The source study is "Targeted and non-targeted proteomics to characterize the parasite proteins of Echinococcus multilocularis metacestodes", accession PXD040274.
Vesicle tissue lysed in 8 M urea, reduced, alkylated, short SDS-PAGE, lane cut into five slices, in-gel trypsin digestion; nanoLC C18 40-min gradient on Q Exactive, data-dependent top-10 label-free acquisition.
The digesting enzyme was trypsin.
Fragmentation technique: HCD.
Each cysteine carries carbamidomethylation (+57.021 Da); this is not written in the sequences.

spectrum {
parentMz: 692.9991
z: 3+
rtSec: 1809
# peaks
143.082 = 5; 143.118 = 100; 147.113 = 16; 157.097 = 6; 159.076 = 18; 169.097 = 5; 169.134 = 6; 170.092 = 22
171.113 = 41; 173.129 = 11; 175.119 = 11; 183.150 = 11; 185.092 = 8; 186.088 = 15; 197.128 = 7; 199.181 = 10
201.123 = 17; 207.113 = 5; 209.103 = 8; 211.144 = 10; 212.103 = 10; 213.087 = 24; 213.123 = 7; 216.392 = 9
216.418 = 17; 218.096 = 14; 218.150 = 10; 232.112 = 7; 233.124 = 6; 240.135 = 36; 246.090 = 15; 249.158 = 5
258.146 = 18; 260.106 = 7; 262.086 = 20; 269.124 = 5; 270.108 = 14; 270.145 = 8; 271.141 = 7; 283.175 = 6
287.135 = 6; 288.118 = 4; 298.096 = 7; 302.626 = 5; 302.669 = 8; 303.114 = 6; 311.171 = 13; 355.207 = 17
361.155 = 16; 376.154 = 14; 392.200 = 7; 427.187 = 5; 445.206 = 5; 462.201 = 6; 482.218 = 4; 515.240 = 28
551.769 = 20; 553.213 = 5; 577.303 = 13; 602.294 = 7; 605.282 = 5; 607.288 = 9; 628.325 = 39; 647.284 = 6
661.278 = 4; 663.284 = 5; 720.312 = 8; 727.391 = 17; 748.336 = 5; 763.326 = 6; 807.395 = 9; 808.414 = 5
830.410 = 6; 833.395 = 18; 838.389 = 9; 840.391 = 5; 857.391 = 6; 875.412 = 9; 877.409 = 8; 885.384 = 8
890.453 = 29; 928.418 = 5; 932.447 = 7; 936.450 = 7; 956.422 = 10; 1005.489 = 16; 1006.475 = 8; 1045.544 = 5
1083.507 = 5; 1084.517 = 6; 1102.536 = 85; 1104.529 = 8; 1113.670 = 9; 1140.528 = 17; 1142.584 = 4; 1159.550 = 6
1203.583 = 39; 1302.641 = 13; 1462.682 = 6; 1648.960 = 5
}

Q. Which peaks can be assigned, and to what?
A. 143.118: a_2, 147.113: y_1, 159.076: internal-SA, 171.113: b_2, 185.092: internal-PD-CO, 186.088: internal-GQ, 201.123: y_2-NH3, 209.103: internal-HA, 213.087: internal-PD, 218.150: y_2, 232.112: internal-CV-CO, 240.135: b_3-H2O, 258.146: b_3, 260.106: internal-CV, 262.086: internal-TC, 269.124: internal-GQT-H2O, 287.135: internal-GQT, 298.096: internal-CH, 311.171: b_4-H2O, 355.207: y_3, 361.155: internal-TCV, 376.154: internal-PDY, 462.201: internal-TCVT, 482.218: internal-LCHA, 515.240: y_4, 551.769: y_9++, 602.294: y_10++, 607.288: y_16+++, 628.325: y_5, 727.391: y_6, 748.336: internal-PDYVLC, 857.391: b_9-NH3, 890.453: y_7, 1005.489: y_8, 1084.517: y_9-H2O, 1102.536: y_9, 1203.583: y_10, 1302.641: y_11, 1462.682: y_12

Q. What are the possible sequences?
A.
1. GLSAGQTCVTPDYVLCHAK, probability 0.99
Looks chimeric with: GVSPLVIDNANMR (2+, m/z 693.36): 157.097: b_2, 175.119: y_1, 605.282: y_5, 720.312: y_6, 833.395: y_7, 1045.544: y_9